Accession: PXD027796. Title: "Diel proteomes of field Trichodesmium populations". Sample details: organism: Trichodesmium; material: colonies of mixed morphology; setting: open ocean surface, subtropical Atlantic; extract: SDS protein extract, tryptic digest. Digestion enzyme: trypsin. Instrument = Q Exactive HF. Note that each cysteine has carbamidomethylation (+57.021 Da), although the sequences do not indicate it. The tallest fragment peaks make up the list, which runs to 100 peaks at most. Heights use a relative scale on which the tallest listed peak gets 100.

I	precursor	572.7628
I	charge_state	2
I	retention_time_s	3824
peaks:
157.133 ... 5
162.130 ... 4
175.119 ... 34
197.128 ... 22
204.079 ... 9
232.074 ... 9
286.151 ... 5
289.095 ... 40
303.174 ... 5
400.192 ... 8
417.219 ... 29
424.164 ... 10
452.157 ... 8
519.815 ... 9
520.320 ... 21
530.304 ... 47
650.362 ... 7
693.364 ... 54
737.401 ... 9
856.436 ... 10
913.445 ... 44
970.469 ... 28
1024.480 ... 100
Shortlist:
- CGAYYINQR (very likely)
- CAGYYINQR (long shot)
Monoisotopic mass: 1143.5131 Da; Error: -1.8 ppm; Bond coverage: 6 of 8; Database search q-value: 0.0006; Measured neutral mass: 1143.511 Da; Stretches of unproven order: C1-A3
What each peak is (top candidate): 175.12: y1; 303.17: y2; 417.22: y3; 530.30: y4; 693.36: y5; 856.44: y6; 289.10: b3; 452.16: b4; 286.15: y2-NH3; 400.19: y3-NH3; 424.16: a4